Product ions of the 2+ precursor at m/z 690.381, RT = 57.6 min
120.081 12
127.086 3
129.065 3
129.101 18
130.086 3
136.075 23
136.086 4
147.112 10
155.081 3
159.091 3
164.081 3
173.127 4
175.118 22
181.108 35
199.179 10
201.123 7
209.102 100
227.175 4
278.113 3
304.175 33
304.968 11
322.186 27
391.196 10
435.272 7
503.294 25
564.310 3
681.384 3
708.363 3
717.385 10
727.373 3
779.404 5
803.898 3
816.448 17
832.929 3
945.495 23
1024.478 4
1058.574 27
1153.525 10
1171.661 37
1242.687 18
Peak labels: y1 at 175.12, y4 at 503.29, y6 at 717.39, y7 at 816.45, y8 at 945.50, y9 at 1058.57, y10 at 1171.66, y11 at 1242.69, b2 at 209.10, b3 at 322.19, b4 at 435.27, b5 at 564.31, b3-H2O at 304.18, a2 at 181.11, precursor-H2O++ at 681.38, internal-IL-CO at 199.18, internal-IL at 227.18
Possible peptides: {"HAILEVVDSQLR": "99%"}
Formula: C60H102N18O19
Theoretical neutral mass: 1378.7569 Da
Share of listed intensity explained: 73%
Bonds covered: 8 of 11
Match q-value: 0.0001
Taxon: Mus musculus
Order not fixed by the main ion series: V7-D8, S9-L11

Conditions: Species sampled: Mus musculus. Sample conditions: material: male germ cells; fraction: fraction 2. For digestion, trypsin was used. Measured on Q Exactive HF (HCD).